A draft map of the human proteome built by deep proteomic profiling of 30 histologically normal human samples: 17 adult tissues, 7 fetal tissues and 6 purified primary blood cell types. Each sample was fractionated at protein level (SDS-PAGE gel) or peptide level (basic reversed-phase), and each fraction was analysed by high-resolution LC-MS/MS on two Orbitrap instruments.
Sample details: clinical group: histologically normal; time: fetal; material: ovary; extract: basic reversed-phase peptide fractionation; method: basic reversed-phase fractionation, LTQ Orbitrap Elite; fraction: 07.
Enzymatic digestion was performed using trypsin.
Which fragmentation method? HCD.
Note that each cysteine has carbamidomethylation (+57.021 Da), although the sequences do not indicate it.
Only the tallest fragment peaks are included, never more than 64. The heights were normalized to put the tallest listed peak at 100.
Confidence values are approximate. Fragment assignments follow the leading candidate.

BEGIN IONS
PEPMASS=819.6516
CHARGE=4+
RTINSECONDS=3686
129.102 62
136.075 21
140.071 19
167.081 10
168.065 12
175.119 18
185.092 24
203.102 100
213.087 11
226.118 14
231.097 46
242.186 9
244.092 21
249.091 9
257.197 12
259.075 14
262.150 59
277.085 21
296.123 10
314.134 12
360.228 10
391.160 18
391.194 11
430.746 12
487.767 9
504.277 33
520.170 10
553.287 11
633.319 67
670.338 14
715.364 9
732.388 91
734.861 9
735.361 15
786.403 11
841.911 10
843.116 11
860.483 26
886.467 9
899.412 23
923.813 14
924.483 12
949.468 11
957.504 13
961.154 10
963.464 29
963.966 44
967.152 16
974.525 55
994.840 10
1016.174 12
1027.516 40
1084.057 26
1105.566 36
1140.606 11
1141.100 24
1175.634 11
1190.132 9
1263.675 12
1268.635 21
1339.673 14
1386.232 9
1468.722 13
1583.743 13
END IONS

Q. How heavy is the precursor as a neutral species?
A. 3274.577 Da; that is (m/z − 1.00728) times 4.

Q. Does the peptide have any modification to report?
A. Affirmative: oxidation on M3.

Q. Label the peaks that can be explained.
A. imm Y at 136.08; y1 at 175.12; a2 at 203.10; b2-H2O at 213.09; b2 at 231.10; internal-IK at 242.19; internal-EN at 244.09; internal-EM[Oxidation]-CO at 249.09; internal-KK at 257.20; internal-EM[Oxidation]-H2O at 259.08; y2 at 262.15; internal-EM[Oxidation] at 277.09; b3-CH4SO at 314.13; internal-FVL at 360.23; internal-NEF at 391.16; y3 at 391.19; y7++ at 430.75; y8++ at 487.77; y4 at 504.28; internal-EM[Oxidation]EN at 520.17; y9++ at 553.29; y5 at 633.32; y11++ at 670.34; y6-NH3 at 715.36; y6 at 732.39; y12++ at 734.86; y12++ 13C at 735.36; y14++ at 841.91; y7 at 860.48; y15++ at 899.41; y23+++ at 923.81; y8-NH3 at 957.50; y16++ at 963.46; y16++ 13C at 963.97; y8 at 974.53; y17++ at 1027.52; y18++ at 1084.06; y9 at 1105.57; y19++ at 1140.61; y19++ 13C at 1141.10; y20++ at 1190.13; y21++ at 1263.68; y10 at 1268.64; y11 at 1339.67; y12 at 1468.72; y13 at 1583.74

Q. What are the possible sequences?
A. TEM[Oxidation]ENEFVLIKKDVDEAYMNKVELESR
Est. probability: 99%
Runners-up: -

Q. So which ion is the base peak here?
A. m/z 203.102 is due to a2, that is, the first 2 residues (TE), charge 1+, minus CO.

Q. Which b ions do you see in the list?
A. b2.

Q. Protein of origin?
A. Keratin, type II cytoskeletal 8 (KRT8, P05787), residues 187 to 213.